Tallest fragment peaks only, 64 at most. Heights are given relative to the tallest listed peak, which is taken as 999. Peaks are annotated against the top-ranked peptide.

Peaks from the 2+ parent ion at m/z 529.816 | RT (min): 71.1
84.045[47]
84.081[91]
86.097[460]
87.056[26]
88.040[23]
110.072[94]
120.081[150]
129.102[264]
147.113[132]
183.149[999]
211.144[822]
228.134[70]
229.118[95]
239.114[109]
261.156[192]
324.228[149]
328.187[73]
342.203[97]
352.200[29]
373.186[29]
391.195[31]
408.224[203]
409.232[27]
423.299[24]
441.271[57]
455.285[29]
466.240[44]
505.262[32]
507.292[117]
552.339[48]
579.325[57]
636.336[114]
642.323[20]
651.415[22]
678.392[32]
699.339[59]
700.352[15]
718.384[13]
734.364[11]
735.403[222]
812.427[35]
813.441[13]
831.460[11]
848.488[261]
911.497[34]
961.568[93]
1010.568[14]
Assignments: {"y1 +K": 147.113, "y2 +N": 261.156, "y3 +F": 408.224, "y4 +V": 507.292, "y5 +E": 636.336, "y6 +V": 735.403, "y7 +I": 848.488, "y8 +L": 961.568, "b2 +PL": 211.144, "b3 +I": 324.228, "b4 +V": 423.299, "b5 +E": 552.339, "y1-H2O": 129.102, "y3-NH3": 391.195, "y6-NH3": 718.384, "y7-NH3": 831.460, "a2": 183.149, "int VE": 229.118, "int VEV": 328.187, "int IVE": 342.203, "int IVEV": 441.271, "int LIVE": 455.285, "imm E-H2O": 84.045, "imm K-NH3": 84.081, "imm L/I": 86.097, "imm N": 87.056, "imm F": 120.081}
Possible peptides:
1) PLIVEVFNK 99%
Molecular formula: C51H83N11O13
Calculated mass: 1057.6172 Da
Bonds covered: 8 of 8
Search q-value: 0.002
Order not fixed by the main ion series: none

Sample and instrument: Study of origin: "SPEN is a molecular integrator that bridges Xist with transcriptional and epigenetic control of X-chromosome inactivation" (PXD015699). The sample analysed here came from Mus musculus. Recorded for this sample: material: nuclear extract; extract: GFP-trap immunoprecipitate. The protease used was trypsin. Setup: Q Exactive HF-X, HCD.